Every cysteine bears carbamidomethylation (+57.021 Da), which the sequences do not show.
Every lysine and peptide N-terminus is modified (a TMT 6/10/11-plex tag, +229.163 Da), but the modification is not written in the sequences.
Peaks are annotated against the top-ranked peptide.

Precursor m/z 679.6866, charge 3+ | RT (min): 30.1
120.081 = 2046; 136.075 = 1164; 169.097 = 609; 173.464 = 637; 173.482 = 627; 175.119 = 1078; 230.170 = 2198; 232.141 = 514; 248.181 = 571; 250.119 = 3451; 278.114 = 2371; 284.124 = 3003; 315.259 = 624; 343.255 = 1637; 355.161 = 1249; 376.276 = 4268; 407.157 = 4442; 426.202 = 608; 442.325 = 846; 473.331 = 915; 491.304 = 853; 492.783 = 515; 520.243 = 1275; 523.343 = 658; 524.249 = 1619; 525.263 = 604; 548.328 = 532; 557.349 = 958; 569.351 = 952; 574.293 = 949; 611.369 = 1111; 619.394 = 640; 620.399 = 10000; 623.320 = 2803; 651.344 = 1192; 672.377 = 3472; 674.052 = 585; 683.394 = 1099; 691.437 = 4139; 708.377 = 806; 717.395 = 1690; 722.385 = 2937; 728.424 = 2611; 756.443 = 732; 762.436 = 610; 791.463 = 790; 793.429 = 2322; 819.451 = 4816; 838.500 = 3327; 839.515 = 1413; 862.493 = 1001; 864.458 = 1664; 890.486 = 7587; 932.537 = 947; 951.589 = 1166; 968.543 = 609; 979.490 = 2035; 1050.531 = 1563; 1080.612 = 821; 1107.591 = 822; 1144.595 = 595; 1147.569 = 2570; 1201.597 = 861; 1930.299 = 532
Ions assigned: 175.119 = y1+, 232.141 = y2+, 524.249 = y4+, 623.320 = y5+, 722.385 = y6+, 793.429 = y7+, 864.458 = y8+, 979.490 = y9+, 1050.531 = y10+, 1147.569 = y11+, 574.293 = y11++, 343.255 = b1+, 442.325 = b2+, 557.349 = b3+, 672.377 = b4+, 819.451 = b5+, 890.486 = b6+, 1201.597 = y12-NH3+, 315.259 = a1+, 862.493 = a6+, 284.124 = int. PAD, 355.161 = int. APAD, 426.202 = int. PADAA, 120.081 = Imm-F, 136.075 = Imm-Y, 230.170 = cleaved tag
Top hit: LVN(+0.98)DFAPADAAVVYEGR
Probability: 99%
Elemental formula: C89[13C]4H142N21[15N]O29
Monoisotopic mass: 2036.0418 Da
Precursor error: -1.9 ppm
Bonds covered: 15 of 16
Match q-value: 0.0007
Protein: Chitinase (CHLRE_10g458350v5, A0A2K3DBP7)
Protein's organism: Chlamydomonas reinhardtii

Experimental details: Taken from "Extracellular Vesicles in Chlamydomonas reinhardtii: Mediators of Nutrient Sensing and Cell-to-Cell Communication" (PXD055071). The sample material stems from Chlamydomonas reinhardtii. The sample: material: extracellular vesicles from culture medium. Proteins were digested with trypsin. Measured on Orbitrap Fusion (HCD).